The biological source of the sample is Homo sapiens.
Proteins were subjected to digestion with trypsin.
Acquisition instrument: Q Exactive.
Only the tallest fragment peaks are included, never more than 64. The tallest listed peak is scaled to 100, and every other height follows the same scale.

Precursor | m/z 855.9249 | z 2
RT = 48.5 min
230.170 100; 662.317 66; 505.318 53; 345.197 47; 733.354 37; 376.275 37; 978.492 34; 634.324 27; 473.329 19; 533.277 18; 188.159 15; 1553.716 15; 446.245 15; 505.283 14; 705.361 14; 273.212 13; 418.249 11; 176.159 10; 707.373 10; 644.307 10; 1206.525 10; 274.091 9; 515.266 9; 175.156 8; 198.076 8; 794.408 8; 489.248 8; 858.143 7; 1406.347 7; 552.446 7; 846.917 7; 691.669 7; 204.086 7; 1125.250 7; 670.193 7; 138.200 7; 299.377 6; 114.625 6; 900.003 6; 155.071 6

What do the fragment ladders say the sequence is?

Precursor m/z 855.9249, charge 2+, neutral mass 1709.835 Da.

y fragments, read from the C-terminus, starting with one water and one proton (19.018):
y1 376.275: +357.257 = K(+229.16)
y2 505.318: +129.043 = E
y4 707.373: +202.055 = possibly D + S
y5 794.408: +87.035 = S
y7 978.492: +184.084 = possibly P + S
Final y -> MH+: 732.35 = residues not identified by this step

b-ion series, N-terminus onward, starting at 1.007 (a proton):
b1 345.197: +344.190 = D with the terminal +229.16
b2 446.245: +101.048 = T
b3 533.277: +87.032 = S
b4 662.317: +129.040 = E
b5 733.354: +71.037 = A
b 1206.525: +473.171 = residues not identified by this step
From the last b ion up to MH+ less water: 486.31 = possibly E + K(+229.16)

Combined: (+229.16)-DTSEA[gap 184.084]S[gap 202.055]EK(+229.16). These steps give only the mass of each gap.

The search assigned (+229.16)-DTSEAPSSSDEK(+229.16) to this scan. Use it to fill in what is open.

PS weighs 184.085, for the gap of 184.084.
SD weighs 202.059, for the gap of 202.055.
Peptide mass: 1709.836 Da (calculated).

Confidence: 0.99
Fragment assignments: whole tag at 230.170, b1 at 345.197, y1 at 376.275, a2 at 418.249, b2 at 446.245, a3 at 505.283, y2 at 505.318, b3-H2O at 515.266, b3 at 533.277, a4 at 634.324, b4-H2O at 644.307, b4 at 662.317, a5 at 705.361, y4 at 707.373, b5 at 733.354, y5 at 794.408, precursor-H2O++ at 846.917, y7 at 978.492, b10 at 1206.525